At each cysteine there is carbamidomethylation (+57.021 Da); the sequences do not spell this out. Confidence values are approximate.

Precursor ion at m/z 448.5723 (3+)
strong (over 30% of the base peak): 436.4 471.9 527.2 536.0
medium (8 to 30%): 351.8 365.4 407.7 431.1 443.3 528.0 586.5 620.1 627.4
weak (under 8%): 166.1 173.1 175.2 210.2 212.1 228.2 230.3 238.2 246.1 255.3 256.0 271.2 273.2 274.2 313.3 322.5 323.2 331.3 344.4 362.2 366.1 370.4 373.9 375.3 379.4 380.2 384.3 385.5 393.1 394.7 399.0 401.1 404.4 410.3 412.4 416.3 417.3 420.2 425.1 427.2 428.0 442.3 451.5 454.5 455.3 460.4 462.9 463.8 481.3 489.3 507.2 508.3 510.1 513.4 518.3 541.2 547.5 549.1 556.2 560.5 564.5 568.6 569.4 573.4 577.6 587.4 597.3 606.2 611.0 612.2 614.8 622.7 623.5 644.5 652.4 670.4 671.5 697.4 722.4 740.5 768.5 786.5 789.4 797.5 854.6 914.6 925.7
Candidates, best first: {"DGTQAGGLALERR": "very strong"}
Modified residues: none | Molecular formula: C54H94N20O20 | Precursor mass error: -0.2 ppm | Bond coverage: 8 of 12 | Stretches of unproven order: D1-G2, L8-E11
Peak identities:
- 173.1: b2
- 175.2: y1
- 246.1: a3
- 256.0: b3-H2O
- 331.3: y2
- 351.8: y10-H2O³⁺
- 379.4: y6²⁺
- 407.7: y7²⁺
- 436.4: y8²⁺
- 471.9: y9²⁺
- 527.2: y10-H2O²⁺ or y10-NH3²⁺
- 536.0: y10²⁺
- 586.5: y11²⁺
- 627.4: y5-NH3

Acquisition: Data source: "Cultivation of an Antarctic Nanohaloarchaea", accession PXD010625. Sample details: run type: fraction series; organism: Candidatus Nanohaloarchaeum antarcticus with Halorubrum lacusprofundi (enrichment co-culture); material: cells (whole cell protein extract); extract: SDS-PAGE gel slice, in-gel trypsin digest; fraction: gel slice below 52 kDa. Proteolytic enzyme: trypsin. MS/MS acquired on Orbitrap Fusion Lumos. Fragment tolerance: 0.5 m/z.